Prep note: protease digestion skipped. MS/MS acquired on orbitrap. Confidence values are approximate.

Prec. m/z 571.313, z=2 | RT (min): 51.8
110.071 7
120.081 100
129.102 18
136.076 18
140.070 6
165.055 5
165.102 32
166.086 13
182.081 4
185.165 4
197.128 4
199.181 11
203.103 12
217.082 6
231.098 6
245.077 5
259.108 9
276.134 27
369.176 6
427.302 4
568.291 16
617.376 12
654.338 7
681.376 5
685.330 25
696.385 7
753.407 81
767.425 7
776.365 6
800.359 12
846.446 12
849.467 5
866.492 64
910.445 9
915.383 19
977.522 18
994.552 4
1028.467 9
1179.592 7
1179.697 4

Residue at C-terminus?
V (valine).

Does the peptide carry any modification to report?
No.

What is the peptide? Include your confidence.
  FQIGKMRYV (secure)

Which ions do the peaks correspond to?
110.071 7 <none>
120.081 100 <imm F>
129.102 18 <none>
136.076 18 <imm Y>
140.070 6 <none>
165.055 5 <none>
165.102 32 <none>
166.086 13 <none>
182.081 4 <none>
185.165 4 <none>
197.128 4 <none>
199.181 11 <none>
203.103 12 <none>
217.082 6 <none>
231.098 6 <none>
245.077 5 <none>
259.108 9 <b2-NH3>
276.134 27 <b2>
369.176 6 <none>
427.302 4 <none>
568.291 16 <y4>
617.376 12 <none>
654.338 7 <none>
681.376 5 <none>
685.330 25 <none>
696.385 7 <y5>
753.407 81 <y6>
767.425 7 <none>
776.365 6 <none>
800.359 12 <none>
846.446 12 <none>
849.467 5 <y7-NH3>
866.492 64 <y7>
910.445 9 <none>
915.383 19 <none>
977.522 18 <y8-NH3>
994.552 4 <y8>
1028.467 9 <none>
1179.592 7 <none>
1179.697 4 <none>